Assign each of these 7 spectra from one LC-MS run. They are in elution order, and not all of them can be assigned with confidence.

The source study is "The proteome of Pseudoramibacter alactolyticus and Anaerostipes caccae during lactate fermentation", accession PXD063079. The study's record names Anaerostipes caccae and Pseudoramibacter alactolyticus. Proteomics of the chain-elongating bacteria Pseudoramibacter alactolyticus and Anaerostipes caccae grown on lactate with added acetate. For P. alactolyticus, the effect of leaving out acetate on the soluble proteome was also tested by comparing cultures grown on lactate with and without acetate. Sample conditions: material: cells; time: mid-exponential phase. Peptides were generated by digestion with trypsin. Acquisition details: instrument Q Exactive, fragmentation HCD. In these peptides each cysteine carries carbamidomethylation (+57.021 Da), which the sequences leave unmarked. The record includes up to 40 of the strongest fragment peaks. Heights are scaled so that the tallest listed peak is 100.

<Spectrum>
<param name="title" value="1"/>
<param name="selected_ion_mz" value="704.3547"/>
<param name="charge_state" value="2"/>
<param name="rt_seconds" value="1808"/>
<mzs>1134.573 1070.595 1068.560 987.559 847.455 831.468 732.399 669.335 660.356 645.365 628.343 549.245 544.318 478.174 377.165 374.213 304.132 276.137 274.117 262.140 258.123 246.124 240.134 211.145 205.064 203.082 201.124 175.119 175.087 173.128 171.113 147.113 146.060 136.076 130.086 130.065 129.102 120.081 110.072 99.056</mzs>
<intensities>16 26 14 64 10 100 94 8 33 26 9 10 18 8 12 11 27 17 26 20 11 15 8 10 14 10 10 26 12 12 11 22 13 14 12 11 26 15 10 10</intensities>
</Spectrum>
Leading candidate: AW(+15.99)M(+15.99)GVVSTGLAQR
Confidence: 75%
Peaks accounted for: internal-GL at 171.113, y1 at 175.119, internal-M(+15.99)G at 205.064, a2 at 246.124, b2 at 274.117, internal-M(+15.99)GV at 304.132, y3 at 374.213, b4 at 478.174, y5 at 544.318, y6-NH3 at 628.343, y6 at 645.365, y7 at 732.399, y8 at 831.468, y10 at 987.559, y11-CH4SO at 1070.595

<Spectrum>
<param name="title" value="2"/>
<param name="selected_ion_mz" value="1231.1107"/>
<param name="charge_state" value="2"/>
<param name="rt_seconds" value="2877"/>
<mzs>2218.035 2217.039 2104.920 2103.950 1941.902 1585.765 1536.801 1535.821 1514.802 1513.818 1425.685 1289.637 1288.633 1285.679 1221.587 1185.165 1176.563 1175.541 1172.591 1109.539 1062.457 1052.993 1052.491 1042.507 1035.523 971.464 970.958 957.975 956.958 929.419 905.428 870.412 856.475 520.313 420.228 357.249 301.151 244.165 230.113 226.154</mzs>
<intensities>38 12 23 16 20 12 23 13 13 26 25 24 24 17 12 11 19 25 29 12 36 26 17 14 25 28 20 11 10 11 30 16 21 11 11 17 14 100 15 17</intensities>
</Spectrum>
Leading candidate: TGAAFADYGAHIIHGAANAMYLPK isolated at M+1
Confidence: 90%
Peaks accounted for: y2-H2O at 226.154, b3 at 230.113, y2 at 244.165, b4 at 301.151, y3 at 357.249, y4 at 520.313, b19++ at 905.428, b20++ at 970.958, b20++ 13C at 971.464, y10 at 1035.523, b21++ at 1052.491, b21++ 13C at 1052.993, b11 at 1062.457, y11 at 1172.591, b12 at 1175.541, precursor-H2O++ at 1221.587, y12 at 1285.679, b13 at 1288.633, b13 13C at 1289.637, b14 at 1425.685, y14 at 1535.821, b21 at 2103.950, b22 at 2217.039, b22 13C at 2218.035

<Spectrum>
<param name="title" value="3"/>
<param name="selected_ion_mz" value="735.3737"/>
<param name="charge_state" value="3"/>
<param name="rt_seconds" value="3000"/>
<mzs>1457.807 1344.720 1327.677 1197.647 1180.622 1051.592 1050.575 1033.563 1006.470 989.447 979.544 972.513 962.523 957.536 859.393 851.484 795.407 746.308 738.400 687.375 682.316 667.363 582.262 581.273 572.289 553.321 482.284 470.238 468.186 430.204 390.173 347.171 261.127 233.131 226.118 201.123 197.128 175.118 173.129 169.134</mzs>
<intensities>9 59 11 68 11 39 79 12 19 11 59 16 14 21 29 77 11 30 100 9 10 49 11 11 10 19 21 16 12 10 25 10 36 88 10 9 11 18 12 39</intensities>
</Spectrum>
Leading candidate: M(+15.99)IEGGQNIFFAQLANAGHIR isolated at M+1
Confidence: 99%
Peaks accounted for: y1 at 175.118, b2-CH4SO at 197.128, a2 at 233.131, b2 at 261.127, internal-FAQ at 347.171, b3 at 390.173, y4 at 482.284, y5 at 553.321, y6 at 667.363, b7-CH4SO at 682.316, y7 at 738.400, b7 at 746.308, y8 at 851.484, b8 at 859.393, y9-NH3 at 962.523, y9 at 979.544, b9-NH3 at 989.447, b9 at 1006.470, y10-NH3 at 1033.563, y10 at 1050.575, y11-NH3 at 1180.622, y11 at 1197.647, y12-NH3 at 1327.677, y12 at 1344.720, y13 at 1457.807

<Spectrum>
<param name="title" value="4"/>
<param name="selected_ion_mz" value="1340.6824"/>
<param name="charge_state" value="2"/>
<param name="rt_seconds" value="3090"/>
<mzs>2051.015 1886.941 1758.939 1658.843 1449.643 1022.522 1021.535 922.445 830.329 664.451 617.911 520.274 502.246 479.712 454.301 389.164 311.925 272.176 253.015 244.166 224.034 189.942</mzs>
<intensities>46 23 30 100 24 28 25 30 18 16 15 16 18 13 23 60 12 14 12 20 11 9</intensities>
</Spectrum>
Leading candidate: AMWIKYEVPDITFEDMQKPLPK isolated at M+1
Confidence: 90%
Peaks accounted for: y2 at 244.166, b3 at 389.164, y4 at 454.301, b4 at 502.246, internal-KYEV at 520.274, b7 at 922.445, y14 at 1658.843, y16 at 1886.941

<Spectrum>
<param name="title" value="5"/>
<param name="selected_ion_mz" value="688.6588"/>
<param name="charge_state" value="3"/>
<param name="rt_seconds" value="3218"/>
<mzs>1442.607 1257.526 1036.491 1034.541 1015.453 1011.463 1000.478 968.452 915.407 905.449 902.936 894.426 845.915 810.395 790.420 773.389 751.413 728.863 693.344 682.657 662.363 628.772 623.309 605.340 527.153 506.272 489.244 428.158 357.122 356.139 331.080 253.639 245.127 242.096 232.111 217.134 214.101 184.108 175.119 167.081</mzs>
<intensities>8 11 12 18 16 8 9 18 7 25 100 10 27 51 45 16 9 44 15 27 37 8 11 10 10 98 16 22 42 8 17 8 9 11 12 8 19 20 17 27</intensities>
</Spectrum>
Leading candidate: none found

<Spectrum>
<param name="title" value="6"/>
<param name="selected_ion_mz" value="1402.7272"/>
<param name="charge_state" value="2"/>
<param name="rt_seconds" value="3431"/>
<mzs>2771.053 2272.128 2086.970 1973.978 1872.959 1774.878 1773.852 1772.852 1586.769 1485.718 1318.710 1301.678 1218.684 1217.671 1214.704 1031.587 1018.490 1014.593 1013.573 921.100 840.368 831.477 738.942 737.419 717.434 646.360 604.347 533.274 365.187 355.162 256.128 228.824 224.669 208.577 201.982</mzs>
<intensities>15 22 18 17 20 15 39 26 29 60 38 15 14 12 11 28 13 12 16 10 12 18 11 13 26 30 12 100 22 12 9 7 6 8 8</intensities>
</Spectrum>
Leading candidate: KGGTFLLNTVWTPEQINEELPASMK isolated at M+1
Confidence: 90%
Peaks accounted for: internal-PAS at 256.128, internal-PEQ at 355.162, y3 at 365.187, y5 at 533.274, b6 at 604.347, y6 at 646.360, b7 at 717.434, b8 at 831.477, b10-H2O at 1013.573, y9 at 1018.490, b10 at 1031.587, b11 at 1217.671, b11 13C at 1218.684, b12-NH3 at 1301.678, b12 at 1318.710, y13 at 1485.718, y14 at 1586.769, y15 at 1772.852, y15 13C at 1773.852

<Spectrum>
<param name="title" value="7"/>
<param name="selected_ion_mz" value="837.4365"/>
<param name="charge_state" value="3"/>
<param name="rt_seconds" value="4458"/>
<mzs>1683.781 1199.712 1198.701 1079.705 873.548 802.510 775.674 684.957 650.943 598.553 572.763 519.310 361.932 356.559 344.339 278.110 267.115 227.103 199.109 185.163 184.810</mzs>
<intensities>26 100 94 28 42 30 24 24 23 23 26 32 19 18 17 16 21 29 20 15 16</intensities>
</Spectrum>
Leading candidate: MYESTDATGQLLPEVAGLLGLTTK isolated at M+2
Confidence: 60%
Peaks accounted for: a2 at 267.115, y5 at 519.310, y8 at 802.510, y9 at 873.548, y12 at 1198.701, y12 13C at 1199.712